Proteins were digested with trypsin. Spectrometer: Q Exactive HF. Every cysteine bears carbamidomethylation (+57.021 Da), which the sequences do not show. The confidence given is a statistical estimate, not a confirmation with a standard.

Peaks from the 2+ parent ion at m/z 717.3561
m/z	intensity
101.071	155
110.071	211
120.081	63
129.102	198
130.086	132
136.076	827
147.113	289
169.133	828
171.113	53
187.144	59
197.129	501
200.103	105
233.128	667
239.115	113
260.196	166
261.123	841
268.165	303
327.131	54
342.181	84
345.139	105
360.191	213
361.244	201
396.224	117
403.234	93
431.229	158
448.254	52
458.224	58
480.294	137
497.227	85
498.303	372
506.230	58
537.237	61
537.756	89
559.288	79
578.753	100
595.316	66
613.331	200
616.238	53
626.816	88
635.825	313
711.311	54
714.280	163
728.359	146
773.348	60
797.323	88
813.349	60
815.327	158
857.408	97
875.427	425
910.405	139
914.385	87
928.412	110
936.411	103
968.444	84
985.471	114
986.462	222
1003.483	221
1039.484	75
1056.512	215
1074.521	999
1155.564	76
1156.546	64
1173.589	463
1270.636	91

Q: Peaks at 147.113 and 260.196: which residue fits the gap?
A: The gap is 113.083, which matches leucine or isoleucine (L/I), residue mass 113.084.

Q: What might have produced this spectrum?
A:
  YPVAQFDDHTLK (firm, 99%)

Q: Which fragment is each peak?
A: 147.113 is y1, 260.196 is y2, 361.244 is y3, 498.303 is y4, 613.331 is y5, 728.359 is y6, 875.427 is y7, 1003.483 is y8, 1074.521 is y9, 1173.589 is y10, 1270.636 is y11, 635.825 is y11++, 261.123 is b2, 360.191 is b3, 431.229 is b4, 559.288 is b5, 936.411 is b8, 537.237 is b9++, 129.102 is y1-H2O, 130.086 is y1-NH3, 480.294 is y4-H2O, 595.316 is y5-H2O, 857.408 is y7-H2O, 985.471 is y8-H2O, 986.462 is y8-NH3, 1056.512 is y9-H2O, 626.816 is y11-H2O++, 342.181 is b3-H2O, 578.753 is b10-H2O++, 233.128 is a2, 403.234 is a4, 169.133 is int PV-CO, 171.113 is int VA, 197.129 is int PV, 200.103 is int AQ, 239.115 is int HT, 268.165 is int PVA, 396.224 is int PVAQ, 101.071 is Imm-Q, 110.071 is Imm-H, 120.081 is Imm-F, 136.076 is Imm-Y